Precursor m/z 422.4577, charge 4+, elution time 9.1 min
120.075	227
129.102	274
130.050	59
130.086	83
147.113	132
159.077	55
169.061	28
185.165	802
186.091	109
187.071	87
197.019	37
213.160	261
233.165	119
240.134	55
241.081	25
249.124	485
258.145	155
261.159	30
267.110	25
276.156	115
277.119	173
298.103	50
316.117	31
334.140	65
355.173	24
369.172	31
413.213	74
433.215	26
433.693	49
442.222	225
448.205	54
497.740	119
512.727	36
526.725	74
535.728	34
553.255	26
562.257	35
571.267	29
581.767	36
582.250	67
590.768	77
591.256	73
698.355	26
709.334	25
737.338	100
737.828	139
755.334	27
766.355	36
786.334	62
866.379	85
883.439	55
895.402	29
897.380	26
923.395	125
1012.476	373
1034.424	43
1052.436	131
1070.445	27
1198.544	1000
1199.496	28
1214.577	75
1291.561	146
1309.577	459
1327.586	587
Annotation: 129.102 = y1-H2O; 130.086 = y1-NH3; 147.113 = y1; 159.077 = internal EG-CO; 169.061 = internal EG-H2O; 185.165 = a2; 187.071 = internal EG; 213.160 = b2; 233.165 = internal IF-CO; 249.124 = internal FE-CO; 258.145 = y2-H2O; 261.159 = internal IF; 267.110 = internal EH; 276.156 = y2; 277.119 = internal FE; 334.140 = internal FEG; 413.213 = y3; 433.215 = y7-H2O++; 442.222 = y7++; 497.740 = y8-H2O++; 562.257 = y9-H2O++; 571.267 = y9++; 590.768 = y10-H2O++; 591.256 = y10-NH3++; 698.355 = y5; 737.828 = y12++; 883.439 = y7; 1012.476 = y8; 1198.544 = y10; 1309.577 = y11-H2O; 1327.586 = y11
ID: VIFEGEEGQREHEK
ID confidence: firm
PTMs: none; Chemical formula: C72H111N21O26; Calculated monoisotopic mass: 1685.8009 Da; Precursor mass error: +0.5 ppm; Backbone bonds with an ion: 10 of 13; From protein: Valine--tRNA ligase, mitochondrial (SMACR_05409, A0A8S8ZMW2); Taxon: Sordaria macrospora; Neutral mass: 1685.802 Da

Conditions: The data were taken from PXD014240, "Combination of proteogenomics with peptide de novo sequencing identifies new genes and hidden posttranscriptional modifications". The sample is from Sordaria macrospora. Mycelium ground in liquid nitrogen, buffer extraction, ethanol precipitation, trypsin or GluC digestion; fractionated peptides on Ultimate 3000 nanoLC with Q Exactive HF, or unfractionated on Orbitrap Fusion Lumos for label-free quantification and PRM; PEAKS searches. The sample: strain: R19027 (wild type); genotype: wild type; genome: PRJNA391581; material: mycelium; time: 7 days; medium: BMM liquid medium; method: trypsin digestion, pH 8. Digestion protease: trypsin.